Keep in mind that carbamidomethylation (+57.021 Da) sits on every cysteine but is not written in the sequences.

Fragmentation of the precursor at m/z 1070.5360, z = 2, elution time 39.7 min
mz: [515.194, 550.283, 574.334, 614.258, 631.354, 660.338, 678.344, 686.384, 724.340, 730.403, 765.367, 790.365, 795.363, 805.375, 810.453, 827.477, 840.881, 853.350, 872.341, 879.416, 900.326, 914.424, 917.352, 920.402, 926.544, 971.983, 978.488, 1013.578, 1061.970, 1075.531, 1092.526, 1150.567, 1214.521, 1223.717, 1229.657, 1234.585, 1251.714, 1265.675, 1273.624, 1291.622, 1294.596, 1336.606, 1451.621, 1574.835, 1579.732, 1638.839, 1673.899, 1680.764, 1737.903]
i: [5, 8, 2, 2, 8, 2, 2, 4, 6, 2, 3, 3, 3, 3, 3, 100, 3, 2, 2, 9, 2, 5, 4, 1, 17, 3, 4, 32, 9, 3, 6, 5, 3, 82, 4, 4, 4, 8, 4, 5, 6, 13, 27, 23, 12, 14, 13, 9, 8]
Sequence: GMDVVD(-18.01)M(+15.99)GNPLSVPVGGATLGR (0.40)
Matched peaks: y6 at 574.334, y7 at 631.354, y9-NH3 at 810.453, y9 at 827.477, b9-CH4SO at 853.350, b9-NH3 at 900.326, b9 at 917.352, y10 at 926.544, y11 at 1013.578, b12 at 1214.521, y13 at 1223.717, y17-CH4SO at 1574.835, y17 at 1638.839, y18-CH4SO at 1673.899, y18 at 1737.903

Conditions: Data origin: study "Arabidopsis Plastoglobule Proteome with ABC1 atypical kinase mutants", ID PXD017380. The sample was taken from Arabidopsis thaliana. The sample: strain: Col-0; time: 2.5 weeks growth; medium: soil, 16 hour photoperiod. Digestion was done with trypsin. For these measurements the instrument was Q Exactive.